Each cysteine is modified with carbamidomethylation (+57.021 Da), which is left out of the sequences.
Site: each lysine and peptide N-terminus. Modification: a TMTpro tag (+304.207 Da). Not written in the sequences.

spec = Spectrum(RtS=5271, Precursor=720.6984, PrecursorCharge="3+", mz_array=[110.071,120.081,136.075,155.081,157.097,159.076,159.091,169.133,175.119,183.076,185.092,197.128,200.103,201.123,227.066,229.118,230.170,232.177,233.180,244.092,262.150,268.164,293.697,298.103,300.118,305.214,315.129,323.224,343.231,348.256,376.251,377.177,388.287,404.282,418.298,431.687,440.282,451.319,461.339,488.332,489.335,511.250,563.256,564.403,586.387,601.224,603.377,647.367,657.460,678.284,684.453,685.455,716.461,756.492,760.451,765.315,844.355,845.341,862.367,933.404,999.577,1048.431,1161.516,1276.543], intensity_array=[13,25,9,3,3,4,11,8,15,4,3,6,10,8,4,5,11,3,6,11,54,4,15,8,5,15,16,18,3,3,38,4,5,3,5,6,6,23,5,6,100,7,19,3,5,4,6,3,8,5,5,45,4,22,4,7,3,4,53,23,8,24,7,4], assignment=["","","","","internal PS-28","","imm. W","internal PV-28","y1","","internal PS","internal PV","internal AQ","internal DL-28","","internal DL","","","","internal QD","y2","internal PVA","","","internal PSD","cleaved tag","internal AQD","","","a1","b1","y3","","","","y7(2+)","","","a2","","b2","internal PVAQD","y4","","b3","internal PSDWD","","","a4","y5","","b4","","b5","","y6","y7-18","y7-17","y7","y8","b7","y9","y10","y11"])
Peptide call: AIPVAQDLN[Deamidated]APSDWDSR
Confidence in the match: confident, 99%
Explained intensity: 74%
Taxon: Homo sapiens
Measured neutral mass: 2159.073 Da

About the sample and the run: The biological material was derived from Homo sapiens. The enzyme used for digestion was trypsin. Instrument used: Orbitrap Exploris 480. Fragmentation used: HCD.